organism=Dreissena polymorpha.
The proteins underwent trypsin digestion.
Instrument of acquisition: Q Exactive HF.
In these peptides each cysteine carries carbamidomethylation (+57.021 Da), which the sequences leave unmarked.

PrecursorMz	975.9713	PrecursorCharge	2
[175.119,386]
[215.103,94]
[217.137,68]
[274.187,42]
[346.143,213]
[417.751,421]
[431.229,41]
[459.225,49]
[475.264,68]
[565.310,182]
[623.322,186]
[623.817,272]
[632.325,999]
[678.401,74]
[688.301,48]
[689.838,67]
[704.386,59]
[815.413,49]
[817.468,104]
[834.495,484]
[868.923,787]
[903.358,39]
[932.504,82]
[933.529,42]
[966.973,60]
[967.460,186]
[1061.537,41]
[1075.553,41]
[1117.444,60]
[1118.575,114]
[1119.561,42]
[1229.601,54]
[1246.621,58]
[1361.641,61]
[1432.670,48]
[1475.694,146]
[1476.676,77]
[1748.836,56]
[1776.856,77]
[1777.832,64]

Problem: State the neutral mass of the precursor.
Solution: 1949.928 Da, obtained as 2 × (m/z − 1.00728).

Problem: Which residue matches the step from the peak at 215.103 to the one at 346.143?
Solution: Observed difference: 131.040. Matching residue: methionine (M). Residue mass: 131.040.

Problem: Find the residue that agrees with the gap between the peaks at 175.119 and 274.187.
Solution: Subtraction gives 99.068, which matches the residue mass of valine (V) (99.068).

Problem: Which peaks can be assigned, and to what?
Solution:
175.119 y(1) +R
274.187 y(2) +V
565.310 y(5) +GAY
834.495 y(7) +IR
475.264 y(8)^2 +D
632.325 y(11)^2 +QGE
689.838 y(12)^2 +D
868.923 y(15)^2 +MIN
215.103 b(2) +VD
346.143 b(3) +M
459.225 b(4) +I
688.301 b(6) +ND
1117.444 b(10)
704.386 y(6)-NH3
817.468 y(7)-NH3
1061.537 y(9)-NH3
1246.621 y(11)-NH3
623.322 y(11)-H2O^2
623.817 y(11)-NH3^2
1361.641 y(12)-NH3
1475.694 y(13)-NH3
431.229 a(4)
966.973 precursor-H2O^2
967.460 precursor-NH3^2

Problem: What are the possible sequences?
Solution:
- VDMINDQGEDIRGAYVR (prob. 0.99)

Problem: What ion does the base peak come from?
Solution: Ion y(11)^2 is the peak at m/z 632.325: the last 11 residues (QGEDIRGAYVR), charge 2+.

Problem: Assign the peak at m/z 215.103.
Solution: m/z 215.103 is b(2): the first 2 residues (VD), charge 1+.

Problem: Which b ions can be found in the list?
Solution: b2, b3, b4, b6 and b10.

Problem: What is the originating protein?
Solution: glutathione transferase (DPMN_049493, A0A9D4HLC6), residues 153 to 169 (not unique: other genes encoding it, 2).